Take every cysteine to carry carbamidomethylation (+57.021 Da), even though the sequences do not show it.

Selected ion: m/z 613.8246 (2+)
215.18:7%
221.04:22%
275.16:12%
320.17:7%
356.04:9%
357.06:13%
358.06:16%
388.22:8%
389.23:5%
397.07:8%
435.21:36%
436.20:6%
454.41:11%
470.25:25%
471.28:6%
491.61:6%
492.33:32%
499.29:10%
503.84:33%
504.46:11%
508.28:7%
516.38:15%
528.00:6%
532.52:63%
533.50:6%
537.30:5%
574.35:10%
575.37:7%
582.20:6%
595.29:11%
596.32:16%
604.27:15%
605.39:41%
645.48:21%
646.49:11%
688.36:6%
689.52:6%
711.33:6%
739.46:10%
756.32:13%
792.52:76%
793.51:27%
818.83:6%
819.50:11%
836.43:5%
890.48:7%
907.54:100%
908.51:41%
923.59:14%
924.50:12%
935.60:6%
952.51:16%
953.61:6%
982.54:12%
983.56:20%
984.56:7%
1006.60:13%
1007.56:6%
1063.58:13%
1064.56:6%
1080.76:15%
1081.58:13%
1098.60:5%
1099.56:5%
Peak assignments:
275.16,y2+
516.38,y4+
645.48,y5+
792.52,y6+
397.07,y6++
907.54,y7+
454.41,y7++
1006.60,y8+
503.84,y8++
1063.58,y9+
532.52,y9++
221.04,b2+
320.17,b3+
435.21,b4+
582.20,b5+
711.33,b6+
952.51,b8+
499.29,y4-NH3+
890.48,y7-NH3+
935.60,b8-NH3+
436.20,b4+ iso1
646.49,y5+ iso1
793.51,y6+ iso1
908.51,y7+ iso1
953.61,b8+ iso1
1007.56,y8+ iso1
1064.56,y9+ iso1
Best match: YGVDFEQLKK, probability 0.99
Monoisotopic mass: 1225.6343 Da
Matched intensity: 58%
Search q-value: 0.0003
Organism: Thermaerobacillus caldiproteolyticus
Neutral mass: 1225.635 Da
Residues the ladder does not order: Q7-L8

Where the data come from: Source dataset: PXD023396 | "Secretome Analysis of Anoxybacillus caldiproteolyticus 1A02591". Source organism: Thermaerobacillus caldiproteolyticus. Recorded for this sample: strain: 1A02591; material: culture supernatant (secretome); medium: casein medium (0.3% casein, 0.2% yeast extract, artificial seawater, pH 7.5); time: 12 h growth at 55°C; extract: TCA/acetone precipitated proteins, trypsin digest; genome: JAEILW000000000. Cleavage enzyme: trypsin. Acquired on LTQ Orbitrap Elite with CID. Expect fragment mass errors of up to 0.5 m/z.